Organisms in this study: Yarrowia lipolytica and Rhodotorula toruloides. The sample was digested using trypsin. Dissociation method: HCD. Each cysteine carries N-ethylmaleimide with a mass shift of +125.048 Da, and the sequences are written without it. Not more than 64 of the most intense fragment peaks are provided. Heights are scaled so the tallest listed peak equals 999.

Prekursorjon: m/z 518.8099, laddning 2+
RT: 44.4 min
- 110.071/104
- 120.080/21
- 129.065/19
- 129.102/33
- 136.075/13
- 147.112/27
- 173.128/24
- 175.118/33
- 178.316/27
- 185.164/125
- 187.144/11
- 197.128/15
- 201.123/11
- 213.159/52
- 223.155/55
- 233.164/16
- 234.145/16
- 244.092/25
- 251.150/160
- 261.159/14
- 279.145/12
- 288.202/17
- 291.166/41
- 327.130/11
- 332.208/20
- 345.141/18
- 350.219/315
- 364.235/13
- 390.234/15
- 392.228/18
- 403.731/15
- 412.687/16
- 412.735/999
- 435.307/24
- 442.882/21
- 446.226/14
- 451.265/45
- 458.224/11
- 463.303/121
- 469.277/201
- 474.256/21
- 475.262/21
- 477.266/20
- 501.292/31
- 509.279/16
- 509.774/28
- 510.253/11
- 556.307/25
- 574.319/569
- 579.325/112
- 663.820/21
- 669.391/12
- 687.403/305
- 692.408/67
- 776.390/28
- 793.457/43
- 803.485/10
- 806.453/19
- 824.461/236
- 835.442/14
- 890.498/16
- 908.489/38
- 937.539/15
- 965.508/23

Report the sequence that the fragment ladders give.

Converting the precursor at m/z 518.8099 (2+) to neutral mass gives 1035.605 Da.

Start at 19.018 (water plus a proton) and follow the y series from the C-terminus:
y1 147.112: +128.094 = K
y2 234.145: +87.033 = S
y3 291.166: +57.021 = G
y4 390.234: +99.068 = V
y5 477.266: +87.032 = S
y6 574.319: +97.053 = P
y7 687.403: +113.084 = L/I
y8 824.461: +137.058 = H
y9 937.539: +113.078 = L/I
Gap from the last y ion to MH+: 99.07 = V

b series from the N-terminal end, starting value H+ (1.007):
b2 213.159: +212.152 = maybe L/I + V; order not shown
b3 350.219: +137.060 = H
b4 463.303: +113.084 = L/I

Match = VLHLPSVGSK, mass (calc.) = 1035.608 Da. Telling L from I takes more than these masses.

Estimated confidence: 99%
Peaks accounted for:
- 110.071: H immonium
- 129.102: y_1-H2O+
- 147.112: y_1+
- 185.164: a_2+
- 213.159: b_2+
- 223.155: int(LH-CO)
- 234.145: y_2+
- 251.150: int(LH)
- 291.166: y_3+
- 332.208: b_3-H2O+
- 350.219: b_3+
- 364.235: int(LHL)
- 390.234: y_4+
- 403.731: y_8-H2O++
- 412.735: y_8++
- 435.307: a_4+
- 463.303: b_4+
- 469.277: y_9++
- 477.266: y_5+
- 556.307: y_6-H2O+
- 574.319: y_6+
- 669.391: y_7-H2O+
- 687.403: y_7+
- 806.453: y_8-H2O+
- 824.461: y_8+
- 937.539: y_9+
Probable second peptide in the scan: AGDTLQYLR, charge 2, m/z 518.77; its peaks: b_2+ 129.065, y_1+ 175.118, b_3+ 244.092, y_2+ 288.202, b_4+ 345.141, y_3+ 451.265, b_5+ 458.224, y_4+ 579.325, y_5+ 692.408, y_6+ 793.457, y_7+ 908.489, y_8+ 965.508